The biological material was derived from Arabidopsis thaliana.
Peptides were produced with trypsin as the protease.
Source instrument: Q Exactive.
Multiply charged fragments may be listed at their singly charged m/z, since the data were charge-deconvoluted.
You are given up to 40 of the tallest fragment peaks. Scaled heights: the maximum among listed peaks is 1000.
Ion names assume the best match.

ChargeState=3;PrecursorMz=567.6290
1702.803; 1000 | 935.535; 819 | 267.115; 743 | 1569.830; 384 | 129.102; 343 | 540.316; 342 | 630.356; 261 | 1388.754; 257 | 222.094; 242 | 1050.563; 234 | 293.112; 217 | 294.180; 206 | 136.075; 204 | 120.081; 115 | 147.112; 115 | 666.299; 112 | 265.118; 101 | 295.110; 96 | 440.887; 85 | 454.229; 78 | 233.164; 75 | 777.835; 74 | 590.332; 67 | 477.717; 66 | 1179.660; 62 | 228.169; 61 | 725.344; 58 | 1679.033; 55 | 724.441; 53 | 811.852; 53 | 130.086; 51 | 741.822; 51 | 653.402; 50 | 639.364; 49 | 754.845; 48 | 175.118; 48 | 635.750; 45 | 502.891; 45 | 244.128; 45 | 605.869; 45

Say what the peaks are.
y1 147.11
y2 294.18
y4 540.32
y5 653.40
y6 724.44
y8 935.54
y9 1050.56
y11++ 639.36
y13 1569.83
b2 295.11
y1-H2O 129.10
y1-NH3 130.09
y11-H2O++ 630.36
y12-H2O 1388.75
a2 267.12
int VK 228.17
int KD 244.13
int YE-CO 265.12
int YE 293.11
immonium F 120.08
immonium Y 136.08

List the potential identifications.
MYEVKDPNAIFVFK
Match confidence: 0.99

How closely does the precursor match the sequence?
The calculated value is m/z 567.6287, and the resulting error is +0.5 ppm.

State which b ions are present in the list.
b2.